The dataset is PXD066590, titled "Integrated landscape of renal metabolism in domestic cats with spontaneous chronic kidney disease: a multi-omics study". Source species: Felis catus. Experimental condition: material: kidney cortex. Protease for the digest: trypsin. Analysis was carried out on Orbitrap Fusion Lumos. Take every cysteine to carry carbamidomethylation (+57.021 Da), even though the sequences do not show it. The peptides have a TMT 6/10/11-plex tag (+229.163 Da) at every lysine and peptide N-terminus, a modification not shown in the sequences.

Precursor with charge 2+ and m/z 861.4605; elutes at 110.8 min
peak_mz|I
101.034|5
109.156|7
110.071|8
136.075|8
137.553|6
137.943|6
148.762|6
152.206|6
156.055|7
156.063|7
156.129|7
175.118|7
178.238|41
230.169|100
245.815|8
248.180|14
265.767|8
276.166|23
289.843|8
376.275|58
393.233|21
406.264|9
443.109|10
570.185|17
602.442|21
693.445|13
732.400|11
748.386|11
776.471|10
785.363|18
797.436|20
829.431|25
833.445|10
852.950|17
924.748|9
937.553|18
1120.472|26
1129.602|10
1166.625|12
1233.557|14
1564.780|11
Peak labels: y1 (376.28); y3 (602.44); y6 (937.55); y8 (1166.63); b1 (393.23); b4 (785.36); b7 (1120.47); b8 (1233.56); precursor-NH3^2 (852.95); imm Y (136.08); tag ion (230.17)
Peptide: YYNDYGDIIK (confidence 99%)
PTMs: only the fixed ones
Matched intensity: 48%
Backbone bonds with an ion: 6 of 9
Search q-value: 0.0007
Precursor neutral mass: 1720.906 Da
Residues the ladder does not order: N3-D4, Y5-D7